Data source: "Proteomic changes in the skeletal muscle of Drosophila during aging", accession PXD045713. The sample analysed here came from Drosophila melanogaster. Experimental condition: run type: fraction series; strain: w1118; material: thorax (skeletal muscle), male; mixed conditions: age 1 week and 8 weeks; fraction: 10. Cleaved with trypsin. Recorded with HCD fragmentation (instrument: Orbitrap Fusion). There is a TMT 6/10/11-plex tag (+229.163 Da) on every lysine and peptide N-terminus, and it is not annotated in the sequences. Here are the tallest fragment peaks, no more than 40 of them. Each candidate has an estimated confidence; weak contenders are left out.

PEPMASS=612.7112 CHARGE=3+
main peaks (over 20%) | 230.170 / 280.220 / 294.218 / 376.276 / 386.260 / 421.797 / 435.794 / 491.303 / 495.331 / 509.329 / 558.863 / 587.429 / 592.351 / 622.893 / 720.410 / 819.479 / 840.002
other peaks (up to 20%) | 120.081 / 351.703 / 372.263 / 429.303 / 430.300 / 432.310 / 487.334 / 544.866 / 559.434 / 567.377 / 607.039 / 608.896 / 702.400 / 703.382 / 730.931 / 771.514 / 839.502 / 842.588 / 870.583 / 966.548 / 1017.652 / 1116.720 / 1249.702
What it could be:
* KPSVFVQTDK (0.99)
Modified residues: only the fixed ones; Molecular formula: C76[13C]12H145N16[15N]3O22; Theoretical neutral mass: 1835.1125 Da; Precursor mass error: -0.4 ppm; Neutral mass: 1835.112 Da; Order taken from the database: P2-S3
Annotated peaks:
376.276: y1
491.303: y2
592.351: y3
720.410: y4
819.479: y5
966.548: y6
1249.702: y9
587.429: b1
294.218: b1^2
771.514: b3
386.260: b3^2
870.583: b4
435.794: b4^2
1017.652: b5
509.329: b5^2
1116.720: b6
558.863: b6^2
622.893: b7^2
730.931: b9^2
702.400: y4-H2O
703.382: y4-NH3
351.703: y4-H2O^2
559.434: a1
842.588: a4
607.039: p-NH3^3
120.081: imm. F
230.170: cleaved tag